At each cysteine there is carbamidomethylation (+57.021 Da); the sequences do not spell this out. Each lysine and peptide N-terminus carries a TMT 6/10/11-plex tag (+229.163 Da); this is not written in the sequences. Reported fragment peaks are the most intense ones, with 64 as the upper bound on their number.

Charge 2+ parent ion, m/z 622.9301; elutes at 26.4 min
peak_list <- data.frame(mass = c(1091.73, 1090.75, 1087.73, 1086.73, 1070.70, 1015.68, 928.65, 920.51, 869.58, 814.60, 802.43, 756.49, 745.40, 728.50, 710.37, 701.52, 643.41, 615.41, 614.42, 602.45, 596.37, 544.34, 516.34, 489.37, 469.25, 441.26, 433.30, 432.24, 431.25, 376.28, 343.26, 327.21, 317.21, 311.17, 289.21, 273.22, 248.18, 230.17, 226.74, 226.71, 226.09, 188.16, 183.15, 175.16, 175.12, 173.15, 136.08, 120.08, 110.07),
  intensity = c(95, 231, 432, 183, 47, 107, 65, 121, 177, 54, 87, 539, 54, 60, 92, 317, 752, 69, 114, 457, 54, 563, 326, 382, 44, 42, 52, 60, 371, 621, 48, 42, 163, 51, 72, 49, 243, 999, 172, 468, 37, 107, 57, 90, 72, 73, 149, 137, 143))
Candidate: SNLVLLK (probable, 90%); alternatively SNIVIIK (unlikely, 10%)
Elemental formula: C52[13C]8H107N11[15N]2O14
Calculated mass: 1243.8270 Da
Intensity explained: 63%
Cleavages seen: 6 of 6
Measured neutral mass: 1243.846 Da
Stretches of unproven order: none
Fragment annotation for the first candidate: y1 at 376.28, y2 at 489.37, y3 at 602.45, y4 at 701.52, y5 at 814.60, y6 at 928.65, b1 at 317.21, b2 at 431.25, b3 at 544.34, b4 at 643.41, b5 at 756.49, b6 at 869.58, a1 at 289.21, a3 at 516.34, a4 at 615.41, a5 at 728.50, p-17^2 at 614.42, int. NLV at 327.21, intact tag at 230.17

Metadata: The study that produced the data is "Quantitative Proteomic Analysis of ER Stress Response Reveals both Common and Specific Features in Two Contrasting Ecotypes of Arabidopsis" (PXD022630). The sample is from Arabidopsis thaliana. The study compares the proteome response to endoplasmic reticulum stress, induced by tunicamycin, in seedlings of two Arabidopsis ecotypes (Col and Ler) differing in stress sensitivity, with a bzip28 bzip60 double mutant in the Col background as a further control. Untreated and treated seedlings were analysed in three biological replicates using TMT isobaric labelling, so each run holds a mix of conditions. Conditions of this sample: material: whole seedlings. Cleavage enzyme: trypsin. Fragmentation was carried out by HCD, with Q Exactive as the instrument.